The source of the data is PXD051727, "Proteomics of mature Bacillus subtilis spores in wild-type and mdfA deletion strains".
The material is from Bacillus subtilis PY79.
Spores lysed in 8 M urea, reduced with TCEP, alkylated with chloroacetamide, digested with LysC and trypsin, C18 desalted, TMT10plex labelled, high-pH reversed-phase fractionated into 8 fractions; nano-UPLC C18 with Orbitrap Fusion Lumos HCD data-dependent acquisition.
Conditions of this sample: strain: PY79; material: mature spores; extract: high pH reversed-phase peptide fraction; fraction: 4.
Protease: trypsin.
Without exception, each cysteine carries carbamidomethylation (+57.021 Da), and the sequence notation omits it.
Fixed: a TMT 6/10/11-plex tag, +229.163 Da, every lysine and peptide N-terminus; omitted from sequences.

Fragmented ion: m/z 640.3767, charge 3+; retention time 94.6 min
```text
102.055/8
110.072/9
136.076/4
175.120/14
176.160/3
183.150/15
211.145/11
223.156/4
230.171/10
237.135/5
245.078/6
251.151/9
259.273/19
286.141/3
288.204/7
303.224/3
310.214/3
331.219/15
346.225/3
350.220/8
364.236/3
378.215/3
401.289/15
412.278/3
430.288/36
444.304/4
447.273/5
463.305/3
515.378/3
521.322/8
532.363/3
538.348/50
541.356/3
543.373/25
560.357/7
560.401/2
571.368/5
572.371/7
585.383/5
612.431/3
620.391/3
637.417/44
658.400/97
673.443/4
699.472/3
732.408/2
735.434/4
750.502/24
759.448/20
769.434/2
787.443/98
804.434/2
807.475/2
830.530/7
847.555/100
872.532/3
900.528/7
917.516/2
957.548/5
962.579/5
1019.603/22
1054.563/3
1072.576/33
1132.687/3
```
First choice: TVIDEIGDPLVHLIR - near certain
Chemical formula: C84[13C]4H148N21[15N]O25
Error: -0.4 ppm
Bonds covered: 14 of 14
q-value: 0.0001
Identified fragments:
```text
102.055/8 = immonium E
110.072/9 = immonium H
136.076/4 = ?
175.120/14 = y1
176.160/3 = ?
183.150/15 = internal PL-CO
211.145/11 = internal PL
223.156/4 = internal HL-CO
230.171/10 = whole tag
237.135/5 = internal VH
245.078/6 = internal DE
251.151/9 = internal HL
259.273/19 = ?
286.141/3 = internal IGD
288.204/7 = y2
303.224/3 = a1
310.214/3 = internal PLV
331.219/15 = b1
346.225/3 = ?
350.220/8 = internal LVH
364.236/3 = internal HLI
378.215/3 = ?
401.289/15 = y3
412.278/3 = b2-H2O
430.288/36 = b2
444.304/4 = ?
447.273/5 = internal PLVH
463.305/3 = internal LVHL
515.378/3 = a3
521.322/8 = y4-NH3
532.363/3 = ?
538.348/50 = y4
541.356/3 = ?
543.373/25 = b3
560.357/7 = internal PLVHL
560.401/2 = ?
571.368/5 = ?
572.371/7 = ?
585.383/5 = ?
612.431/3 = ?
620.391/3 = y5-NH3
637.417/44 = y5
658.400/97 = b4
673.443/4 = internal PLVHLI
699.472/3 = ?
732.408/2 = ?
735.434/4 = ?
750.502/24 = y6
759.448/20 = a5
769.434/2 = b5-H2O
787.443/98 = b5
804.434/2 = ?
807.475/2 = ?
830.530/7 = y7-NH3
847.555/100 = y7
872.532/3 = a6
900.528/7 = b6
917.516/2 = ?
957.548/5 = b7
962.579/5 = y8
1019.603/22 = y9
1054.563/3 = b8-H2O
1072.576/33 = b8
1132.687/3 = y10
```